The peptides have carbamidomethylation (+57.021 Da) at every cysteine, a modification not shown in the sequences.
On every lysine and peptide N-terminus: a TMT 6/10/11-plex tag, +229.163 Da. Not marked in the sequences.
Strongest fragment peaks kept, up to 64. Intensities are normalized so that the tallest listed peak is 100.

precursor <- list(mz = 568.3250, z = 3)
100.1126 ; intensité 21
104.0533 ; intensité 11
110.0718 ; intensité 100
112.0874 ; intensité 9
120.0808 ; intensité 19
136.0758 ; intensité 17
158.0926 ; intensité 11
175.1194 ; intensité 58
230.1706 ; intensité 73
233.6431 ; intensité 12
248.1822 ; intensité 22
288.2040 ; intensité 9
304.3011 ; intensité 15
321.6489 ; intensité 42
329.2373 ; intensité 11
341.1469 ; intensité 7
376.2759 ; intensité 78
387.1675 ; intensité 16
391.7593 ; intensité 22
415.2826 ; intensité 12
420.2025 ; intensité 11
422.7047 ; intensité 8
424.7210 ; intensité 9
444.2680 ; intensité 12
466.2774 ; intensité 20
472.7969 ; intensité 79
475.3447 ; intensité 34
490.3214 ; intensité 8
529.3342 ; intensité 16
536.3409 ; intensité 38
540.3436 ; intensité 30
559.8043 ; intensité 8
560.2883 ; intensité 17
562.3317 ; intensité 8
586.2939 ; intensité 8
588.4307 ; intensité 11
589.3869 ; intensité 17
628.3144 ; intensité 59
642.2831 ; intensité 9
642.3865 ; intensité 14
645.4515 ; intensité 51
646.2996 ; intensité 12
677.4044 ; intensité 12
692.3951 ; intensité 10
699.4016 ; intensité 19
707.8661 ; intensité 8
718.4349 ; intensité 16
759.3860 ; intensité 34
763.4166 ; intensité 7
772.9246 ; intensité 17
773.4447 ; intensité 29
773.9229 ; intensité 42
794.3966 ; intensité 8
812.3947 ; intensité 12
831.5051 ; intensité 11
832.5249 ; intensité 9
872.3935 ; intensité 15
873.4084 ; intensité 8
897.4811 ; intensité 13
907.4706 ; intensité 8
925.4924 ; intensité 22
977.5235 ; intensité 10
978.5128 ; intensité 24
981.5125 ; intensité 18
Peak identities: 472.7969 [b4^2+]; 230.1706 [whole tag]; 175.1194 [y1]; 759.3860 [y6]; 699.4016 [b8^2+]; 529.3342 [b5^2+]; 642.3865 [b7^2+]; 415.2826 [b3^2+]; 646.2996 [y5]; 158.0926 [y1-17]; 104.0533 [immonium M]; 420.2025 [y3]; 112.0874 [immonium R-17]
Call: KLEDLPENMR - 99%
Precursor error: +2.5 ppm; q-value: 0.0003; Neutral mass: 1701.953 Da; Order not shown by the fragments: K1-E3, P6-E7

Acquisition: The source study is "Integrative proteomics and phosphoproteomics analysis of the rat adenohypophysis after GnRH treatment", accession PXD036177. This sample is of Rattus norvegicus origin. The sample: material: adenohypophysis; multiplexed conditions: negative control and GnRH (gonadorelin) treated. Enzymatic digestion was performed using trypsin. Tandem mass spectra were obtained on Q Exactive HF by means of HCD fragmentation.